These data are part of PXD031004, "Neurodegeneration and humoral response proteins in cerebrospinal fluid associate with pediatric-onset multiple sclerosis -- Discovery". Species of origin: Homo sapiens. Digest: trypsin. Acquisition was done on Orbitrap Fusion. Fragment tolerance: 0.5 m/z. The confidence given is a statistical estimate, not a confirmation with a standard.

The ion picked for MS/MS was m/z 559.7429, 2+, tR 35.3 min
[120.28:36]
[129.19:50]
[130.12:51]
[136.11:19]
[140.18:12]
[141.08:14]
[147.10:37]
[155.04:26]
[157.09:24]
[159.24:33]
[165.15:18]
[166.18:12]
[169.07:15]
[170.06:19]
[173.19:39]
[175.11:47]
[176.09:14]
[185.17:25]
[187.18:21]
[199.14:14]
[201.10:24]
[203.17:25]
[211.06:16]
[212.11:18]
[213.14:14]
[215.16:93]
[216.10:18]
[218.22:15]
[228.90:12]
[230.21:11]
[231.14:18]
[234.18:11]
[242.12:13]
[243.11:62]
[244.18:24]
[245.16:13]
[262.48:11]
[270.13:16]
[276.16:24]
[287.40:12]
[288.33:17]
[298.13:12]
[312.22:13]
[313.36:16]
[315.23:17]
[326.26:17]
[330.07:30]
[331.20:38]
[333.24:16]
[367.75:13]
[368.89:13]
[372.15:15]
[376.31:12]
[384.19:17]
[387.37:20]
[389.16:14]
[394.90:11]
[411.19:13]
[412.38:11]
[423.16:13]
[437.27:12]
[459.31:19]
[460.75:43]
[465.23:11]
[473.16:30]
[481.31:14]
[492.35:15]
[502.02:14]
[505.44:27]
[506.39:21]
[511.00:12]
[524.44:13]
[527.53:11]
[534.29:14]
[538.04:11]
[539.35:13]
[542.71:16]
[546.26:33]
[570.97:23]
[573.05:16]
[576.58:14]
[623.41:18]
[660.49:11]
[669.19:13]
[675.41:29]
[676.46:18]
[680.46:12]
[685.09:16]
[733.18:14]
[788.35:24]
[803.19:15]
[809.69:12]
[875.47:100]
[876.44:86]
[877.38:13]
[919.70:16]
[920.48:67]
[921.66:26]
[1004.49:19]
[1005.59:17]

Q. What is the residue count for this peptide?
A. Length: 9 residues.

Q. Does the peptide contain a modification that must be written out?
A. Yes - carbamidomethylation on C8.

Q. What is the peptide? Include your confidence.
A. {"EISESEHC(cam)K": "good, 95%"}

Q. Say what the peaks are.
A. 147.10 [y1 +K], 573.05 [y4 +EHC(cam)], 243.11 [b2 +EI], 330.07 [b3 +S], 459.31 [b4 +E], 546.26 [b5 +S], 675.41 [b6 +E], 129.19 [y1-H2O], 312.22 [b3-H2O], 215.16 [a2]

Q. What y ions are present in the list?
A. y1 and y4.

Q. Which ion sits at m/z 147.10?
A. Ion y1 is the peak at m/z 147.10: the last residue (K), charge 1+.

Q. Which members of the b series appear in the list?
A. b2, b3, b4, b5 and b6.

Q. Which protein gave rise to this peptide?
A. A-kinase anchor protein 6 (AKAP6, Q13023), residues 1926 to 1934.